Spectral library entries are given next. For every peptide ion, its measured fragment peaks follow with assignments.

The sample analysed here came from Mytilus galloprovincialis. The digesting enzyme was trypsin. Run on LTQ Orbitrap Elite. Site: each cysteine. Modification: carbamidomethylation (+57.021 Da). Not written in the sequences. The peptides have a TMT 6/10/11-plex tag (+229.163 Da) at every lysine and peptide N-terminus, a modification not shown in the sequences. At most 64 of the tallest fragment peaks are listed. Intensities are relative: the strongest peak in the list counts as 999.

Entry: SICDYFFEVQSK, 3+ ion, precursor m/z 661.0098
102.054	88	Imm-E
110.071	254	?
120.081	769	Imm-F
136.076	368	Imm-Y
141.290	72	?
146.613	77	?
167.093	138	?
172.210	76	?
172.649	73	?
198.117	75	?
230.170	262	whole tag
247.724	89	?
248.181	118	?
251.096	70	?
251.248	398	?
255.261	363	?
257.255	387	?
259.274	357	?
272.368	90	?
303.872	77	?
310.079	77	?
327.442	76	?
331.443	79	?
376.275	95	y1
463.308	157	y2
465.871	109	?
471.267	102	?
473.328	100	?
477.571	106	?
485.624	104	?
514.218	109	?
534.915	93	?
545.313	86	?
559.041	92	?
566.282	89	?
574.341	84	y3-NH3
575.272	83	?
590.316	119	b3
591.364	279	y3
705.342	999	b4
720.851	100	?
744.729	98	?
751.056	115	?
840.409	122	a5
851.685	110	?
868.407	495	b5
928.387	105	?
929.754	105	?
956.597	120	?
968.457	178	?
973.955	112	?
987.474	153	a6
1015.468	309	b6
1041.783	115	?
1058.102	128	?
1105.128	128	?
1133.509	130	?
1162.679	136	?
1261.275	150	?
1384.038	124	?
1549.270	146	?
1601.280	141	?
1790.715	157	?
1880.098	175	?
Confidence: 99%

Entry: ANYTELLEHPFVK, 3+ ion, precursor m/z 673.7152
102.054	118	Imm-E
110.071	959	Imm-H
120.080	128	Imm-F
136.075	46	Imm-Y
188.158	33	?
217.133	94	int(PF-CO)
221.102	43	?
230.169	265	whole tag
232.139	64	?
235.117	33	int(HP)
245.127	73	int(PF)
249.097	41	int(EH-H2O)
251.247	402	?
257.254	423	?
259.261	37	?
259.273	452	?
267.107	50	int(EH)
273.211	34	a1
301.206	80	b1
376.275	295	y1
415.248	79	b2
475.342	220	y2
491.278	91	?
529.313	29	?
550.316	65	a3
561.296	55	?
578.311	132	b3
588.072	35	?
622.409	390	y3
635.330	37	?
638.345	86	?
657.371	39	?
661.349	45	b4-H2O
679.358	118	b4
718.465	41	?
719.463	875	y4
780.405	115	a5
807.396	37	?
808.401	999	b5
849.578	29	?
851.425	30	?
870.468	29	?
893.484	105	a6
920.469	32	?
921.483	692	b6
1006.566	58	a7
1034.566	450	b7
1135.606	74	?
1163.603	351	b8
1186.987	34	?
1189.677	35	?
1304.592	30	?
1314.385	32	?
1325.982	32	?
1367.372	37	?
1411.124	32	?
1514.676	40	?
1561.458	37	?
1616.522	36	?
1694.562	41	?
1876.236	44	?
1882.719	41	?
1923.282	50	?
1928.072	61	?
Confidence: 99%

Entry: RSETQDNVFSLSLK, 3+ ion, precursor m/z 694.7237
110.071	59	?
120.081	298	Imm-F
133.043	37	?
173.128	90	?
175.119	58	?
175.156	47	?
188.160	61	?
199.371	39	?
201.124	45	?
205.697	37	?
230.170	546	whole tag
248.180	42	?
251.248	724	?
257.255	819	?
259.274	999	?
376.275	360	y1
469.519	43	?
470.851	36	?
473.742	39	b6(2+)
481.305	40	?
486.149	47	?
489.360	170	y2
518.091	55	?
519.955	37	?
530.762	65	b7(2+)
576.392	566	y3
585.318	48	b3-NH3
603.396	40	?
683.636	58	?
686.367	66	b4-NH3
689.476	133	y4
720.329	37	?
752.317	38	?
758.052	57	?
776.506	354	y5
801.298	40	?
830.889	39	?
831.452	87	b5
871.463	47	?
872.874	38	?
896.103	42	?
911.880	45	?
921.976	43	?
923.576	330	y6
929.453	62	b6-NH3
946.478	233	b6
947.562	42	?
1033.527	60	?
1059.649	64	?
1060.520	493	b7
1131.597	360	a8
1134.922	50	?
1159.579	87	b8
1230.758	104	?
1231.728	236	?
1278.658	81	?
1307.666	46	?
1451.111	65	?
1502.279	74	?
1511.059	63	?
1527.809	53	?
1556.121	58	?
1697.830	77	?
1777.772	67	?
Confidence: 99%

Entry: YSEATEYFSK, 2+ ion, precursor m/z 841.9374
158.093	46	?
188.159	85	?
202.701	49	?
230.170	659	whole tag
247.111	48	?
253.241	735	?
257.255	999	?
259.275	815	?
271.756	57	?
293.723	52	?
312.868	49	?
325.394	50	?
343.972	51	?
350.108	59	?
350.301	82	?
360.090	49	?
360.323	50	?
376.276	127	y1
393.233	100	b1
408.721	55	?
427.223	55	?
428.944	50	?
444.481	54	?
463.307	207	y2
476.176	55	?
480.264	84	b2
517.729	53	?
566.379	51	?
595.240	60	?
608.886	57	?
609.307	122	b3
618.493	56	?
623.326	61	?
660.458	85	?
680.341	118	b4
686.917	62	?
691.020	65	?
708.247	64	?
763.377	67	b5-H2O
773.435	195	y4
781.390	116	b5
789.328	89	?
791.615	61	?
854.190	65	?
872.160	112	?
882.441	102	a6
910.434	169	b6
912.622	64	?
927.814	77	?
975.814	71	?
994.537	83	?
1004.542	76	?
1045.993	85	?
1073.501	109	b7
1213.164	81	?
1231.209	86	?
1255.638	90	?
1345.361	80	?
1408.703	83	?
1453.001	96	?
1453.705	120	?
1515.814	100	?
1525.743	344	?
1527.729	280	?
Confidence: 99%

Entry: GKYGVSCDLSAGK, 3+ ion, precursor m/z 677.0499
110.072	47	?
173.150	29	?
181.055	26	?
188.160	53	?
230.170	357	whole tag
251.248	792	?
255.261	762	?
257.268	77	?
259.262	32	?
259.275	999	?
283.461	27	?
303.030	25	?
315.406	26	?
349.306	37	?
376.276	65	y1
396.946	29	?
433.297	161	y2
504.335	120	y3
583.988	25	?
585.987	27	?
591.367	295	y4
632.693	26	?
650.391	29	?
704.449	218	y5
786.079	26	?
815.052	29	?
819.479	76	y6
821.483	27	?
845.259	28	?
854.383	28	?
864.529	28	b4
880.671	27	?
890.017	27	?
909.411	28	?
913.476	54	?
936.018	30	?
979.507	36	y7
983.321	30	?
995.975	32	?
1006.974	31	?
1011.917	41	?
1022.559	30	?
1066.543	144	y8
1120.798	50	?
1168.564	162	?
1170.565	117	?
1187.202	34	?
1195.654	50	?
1222.629	59	y10
1254.667	33	?
1265.877	38	?
1281.657	30	?
1283.657	33	?
1325.695	168	b8
1341.668	52	?
1384.652	35	?
1542.666	39	?
1550.205	42	?
1617.218	47	?
1701.584	40	?
1714.880	299	?
1716.855	133	?
1720.891	65	?
1860.954	41	?
Confidence: 99%